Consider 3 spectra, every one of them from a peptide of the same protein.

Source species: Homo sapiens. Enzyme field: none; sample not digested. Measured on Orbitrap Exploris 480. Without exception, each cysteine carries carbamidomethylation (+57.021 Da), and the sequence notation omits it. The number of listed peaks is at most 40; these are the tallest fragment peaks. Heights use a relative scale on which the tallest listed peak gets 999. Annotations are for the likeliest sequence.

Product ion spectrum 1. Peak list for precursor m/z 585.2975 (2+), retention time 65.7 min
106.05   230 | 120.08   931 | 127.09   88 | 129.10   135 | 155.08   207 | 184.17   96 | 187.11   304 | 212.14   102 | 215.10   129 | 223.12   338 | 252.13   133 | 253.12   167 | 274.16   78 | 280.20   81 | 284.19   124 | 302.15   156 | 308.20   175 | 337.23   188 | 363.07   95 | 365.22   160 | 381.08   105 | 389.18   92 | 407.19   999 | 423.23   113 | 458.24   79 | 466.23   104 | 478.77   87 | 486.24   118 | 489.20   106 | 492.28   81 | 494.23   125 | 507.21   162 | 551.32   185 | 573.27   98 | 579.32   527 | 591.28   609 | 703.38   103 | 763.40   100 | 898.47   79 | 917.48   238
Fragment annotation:
mz,ion
106.05,y1
253.12,y2
407.19,y4
494.23,y5
591.28,y6
898.47,y9
215.10,b2
466.23,b5
579.32,b6
763.40,b8
917.48,b10
389.18,y4-H2O
573.27,y6-H2O
187.11,a2
551.32,a6
127.09,int(GP-CO)
155.08,int(GP)
252.13,int(GPP)
302.15,int(PGF)
308.20,int(PPI)
365.22,int(GPPI)
486.24,int(PSPGF)
492.28,int(PPIPS)
120.08,imm(F)
Top hit: DVGPPIPSPGFS 0.99

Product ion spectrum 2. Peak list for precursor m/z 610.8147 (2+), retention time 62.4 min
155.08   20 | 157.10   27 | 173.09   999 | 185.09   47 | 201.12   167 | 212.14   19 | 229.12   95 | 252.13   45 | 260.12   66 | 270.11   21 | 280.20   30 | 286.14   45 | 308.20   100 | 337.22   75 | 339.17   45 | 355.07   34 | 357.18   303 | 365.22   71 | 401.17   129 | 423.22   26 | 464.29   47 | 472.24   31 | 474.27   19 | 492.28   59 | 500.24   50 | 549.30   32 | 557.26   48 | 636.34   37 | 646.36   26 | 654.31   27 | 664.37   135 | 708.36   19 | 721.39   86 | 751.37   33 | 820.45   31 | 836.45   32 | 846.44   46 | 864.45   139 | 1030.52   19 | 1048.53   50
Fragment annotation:
mz,ion
173.09,y2
260.12,y3
357.18,y4
664.37,y7
721.39,y8
820.45,y9
229.12,b2
286.14,b3
401.17,b4
500.24,b5
557.26,b6
654.31,b7
751.37,b8
864.45,b9
1048.53,b11
155.08,y2-H2O
339.17,y4-H2O
549.30,y6-H2O
646.36,y7-H2O
846.44,b9-H2O
1030.52,b11-H2O
201.12,a2
472.24,a5
836.45,a9
157.10,int(VG)
185.09,int(PS)
252.13,int(GPP)
308.20,int(PPI)
365.22,int(GPPI)
492.28,int(PPIPS)
Top hit: DLGDVGPPIPSPG 0.99

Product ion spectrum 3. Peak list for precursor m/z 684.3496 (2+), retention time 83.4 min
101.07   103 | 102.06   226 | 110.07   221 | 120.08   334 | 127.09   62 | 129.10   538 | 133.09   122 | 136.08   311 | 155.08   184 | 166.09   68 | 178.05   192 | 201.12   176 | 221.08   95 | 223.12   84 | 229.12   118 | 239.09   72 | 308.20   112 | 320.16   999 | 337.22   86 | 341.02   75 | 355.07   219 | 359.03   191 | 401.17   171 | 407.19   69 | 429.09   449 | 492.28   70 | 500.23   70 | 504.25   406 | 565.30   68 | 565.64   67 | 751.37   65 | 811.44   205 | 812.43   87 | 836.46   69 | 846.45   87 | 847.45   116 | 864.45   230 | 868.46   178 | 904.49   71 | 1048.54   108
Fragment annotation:
mz,ion
166.09,y1
320.16,y3
407.19,y4
504.25,y5
811.44,y8
868.46,y9
229.12,b2
401.17,b4
500.23,b5
751.37,b8
864.45,b9
1048.54,b11
846.45,b9-H2O
201.12,a2
127.09,int(GP-CO)
155.08,int(GP)
308.20,int(PPI)
492.28,int(PPIPS)
120.08,imm(F)
Top hit: DLGDVGPPIPSPGF 0.99

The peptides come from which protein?
Olfactomedin-4 (OLFM4, Q6UX06).

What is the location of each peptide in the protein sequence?
DLGDVGPPIPSPG (21-33), DLGDVGPPIPSPGF (21-34), DVGPPIPSPGFS (24-35).

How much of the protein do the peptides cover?
Of 510 residues, they cover 15 (3%).